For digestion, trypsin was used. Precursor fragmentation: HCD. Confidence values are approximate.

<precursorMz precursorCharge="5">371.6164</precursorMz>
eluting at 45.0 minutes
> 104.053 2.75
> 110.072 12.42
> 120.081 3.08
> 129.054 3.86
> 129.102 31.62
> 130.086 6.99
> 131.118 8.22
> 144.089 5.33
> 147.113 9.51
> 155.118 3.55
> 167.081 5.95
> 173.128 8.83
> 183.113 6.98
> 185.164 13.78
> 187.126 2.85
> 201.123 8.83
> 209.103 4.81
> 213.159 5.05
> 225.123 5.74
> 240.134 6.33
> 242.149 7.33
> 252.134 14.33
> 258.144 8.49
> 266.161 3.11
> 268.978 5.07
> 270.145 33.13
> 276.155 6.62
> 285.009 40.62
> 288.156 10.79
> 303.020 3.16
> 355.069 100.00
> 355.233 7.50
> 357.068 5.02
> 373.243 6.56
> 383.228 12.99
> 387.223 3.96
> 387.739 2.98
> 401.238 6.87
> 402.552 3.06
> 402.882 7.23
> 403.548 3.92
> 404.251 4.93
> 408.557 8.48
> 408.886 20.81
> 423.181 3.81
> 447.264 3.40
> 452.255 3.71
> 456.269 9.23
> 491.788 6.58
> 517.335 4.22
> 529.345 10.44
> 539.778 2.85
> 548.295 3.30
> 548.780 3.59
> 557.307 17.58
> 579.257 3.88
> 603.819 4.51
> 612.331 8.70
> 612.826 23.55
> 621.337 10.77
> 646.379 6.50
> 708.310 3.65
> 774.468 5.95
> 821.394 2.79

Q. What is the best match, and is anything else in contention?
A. LSSLVIQMAHKEIKEK (confidence 0.99)

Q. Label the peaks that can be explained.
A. 147.113 [y1], 276.155 [y2], 404.251 [y3], 517.335 [y4], 646.379 [y5], 774.468 [y6], 387.739 [y6^2], 456.269 [y7^2], 491.788 [y8^2], 557.307 [y9^2], 621.337 [y10^2], 452.255 [y11^3], 201.123 [b2], 288.156 [b3], 401.238 [b4], 129.102 [y1-H2O], 130.086 [y1-NH3], 258.144 [y2-H2O], 387.223 [y3-NH3], 447.264 [y7-H2O^2], 612.331 [y10-H2O^2], 612.826 [y10-NH3^2], 183.113 [b2-H2O], 270.145 [b3-H2O], 383.228 [b4-H2O], 173.128 [a2], 373.243 [a4], 185.164 [internal LV-CO], 209.103 [internal AH], 213.159 [internal LV], 242.149 [internal IQ], 266.161 [internal HK], 104.053 [immonium M], 110.072 [immonium H]

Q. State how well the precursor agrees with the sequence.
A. Expected m/z 371.6162; deviation +0.6 ppm.